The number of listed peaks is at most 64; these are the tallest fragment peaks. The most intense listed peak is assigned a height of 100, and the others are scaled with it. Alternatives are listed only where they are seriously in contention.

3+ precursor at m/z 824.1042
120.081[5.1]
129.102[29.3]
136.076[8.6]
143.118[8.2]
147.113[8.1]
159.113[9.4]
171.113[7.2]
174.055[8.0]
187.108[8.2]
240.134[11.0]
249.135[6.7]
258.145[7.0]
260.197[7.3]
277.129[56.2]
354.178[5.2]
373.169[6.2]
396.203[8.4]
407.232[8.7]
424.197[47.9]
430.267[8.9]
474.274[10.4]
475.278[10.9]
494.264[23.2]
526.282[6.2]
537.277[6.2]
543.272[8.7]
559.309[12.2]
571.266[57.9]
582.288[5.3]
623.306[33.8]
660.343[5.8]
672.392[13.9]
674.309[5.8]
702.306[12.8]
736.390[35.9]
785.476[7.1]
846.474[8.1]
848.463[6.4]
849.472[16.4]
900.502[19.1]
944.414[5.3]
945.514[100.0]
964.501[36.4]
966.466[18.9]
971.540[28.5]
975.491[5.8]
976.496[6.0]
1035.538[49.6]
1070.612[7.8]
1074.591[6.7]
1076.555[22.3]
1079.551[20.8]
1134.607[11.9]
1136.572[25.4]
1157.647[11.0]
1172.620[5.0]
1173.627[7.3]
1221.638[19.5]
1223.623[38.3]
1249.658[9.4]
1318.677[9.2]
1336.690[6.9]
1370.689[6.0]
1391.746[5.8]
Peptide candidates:
  LKGYTNW(+31.99)AIGLSVADLIESM(+15.99)LK [0.80]
Peak labels: {"y1": 147.113, "y2": 260.197, "y3": 407.232, "y4": 494.264, "y5": 623.306, "y6": 736.390, "y7": 849.472, "y8": 964.501, "y9": 1035.538, "y10": 1134.607, "y11": 1221.638, "y13": 1391.746, "b8": 966.466, "b9": 1079.551, "b10": 1136.572, "b11": 1249.658, "b12": 1336.690, "y1-H2O": 129.102, "y4-CH4SO": 430.267, "y5-CH4SO": 559.309, "y6-CH4SO": 672.392, "y7-CH4SO": 785.476, "y8-CH4SO": 900.502, "y9-CH4SO": 971.540, "y10-CH4SO": 1070.612, "y11-CH4SO": 1157.647, "b12-H2O": 1318.677, "int GLS-H2O": 240.134, "int GLS": 258.145, "int SVAD": 373.169, "immonium Y": 136.076}

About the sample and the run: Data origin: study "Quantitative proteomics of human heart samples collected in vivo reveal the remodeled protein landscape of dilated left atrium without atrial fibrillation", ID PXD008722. The sample originates from Homo sapiens. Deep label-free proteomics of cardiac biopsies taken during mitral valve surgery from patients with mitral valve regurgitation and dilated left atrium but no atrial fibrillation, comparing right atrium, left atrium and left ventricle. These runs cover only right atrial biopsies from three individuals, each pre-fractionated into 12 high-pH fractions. Protein cleavage by trypsin. Spectra were recorded on Q Exactive using HCD fragmentation.